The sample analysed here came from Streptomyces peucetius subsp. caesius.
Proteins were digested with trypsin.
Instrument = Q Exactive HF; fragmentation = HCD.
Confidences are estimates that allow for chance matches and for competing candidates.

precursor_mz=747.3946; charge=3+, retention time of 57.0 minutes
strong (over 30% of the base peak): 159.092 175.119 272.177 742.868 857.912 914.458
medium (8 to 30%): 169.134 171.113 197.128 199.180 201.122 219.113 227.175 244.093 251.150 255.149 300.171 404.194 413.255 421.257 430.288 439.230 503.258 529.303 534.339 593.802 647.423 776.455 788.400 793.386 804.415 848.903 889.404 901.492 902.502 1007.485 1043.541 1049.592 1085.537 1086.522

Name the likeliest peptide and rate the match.
LLWIETPSNPGLDVC(cam)DVRR, probability 90%

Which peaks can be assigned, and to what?
m/z 159.092: imm W
m/z 171.113: internal-GL
m/z 175.119: y1
m/z 199.180: a2
m/z 227.175: b2
m/z 272.177: internal-LW-CO
m/z 300.171: internal-LW
m/z 413.255: b3
m/z 430.288: y3
m/z 593.802: y10^2+
m/z 742.868: y13^2+
m/z 793.386: y14^2+
m/z 804.415: y6
m/z 848.903: y15-H2O^2+
m/z 857.912: y15^2+
m/z 914.458: y16^2+
m/z 1007.485: y17^2+

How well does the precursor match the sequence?
The m/z should be 747.3879 in theory, so the error is +8.9 ppm.

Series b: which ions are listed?
b2 and b3.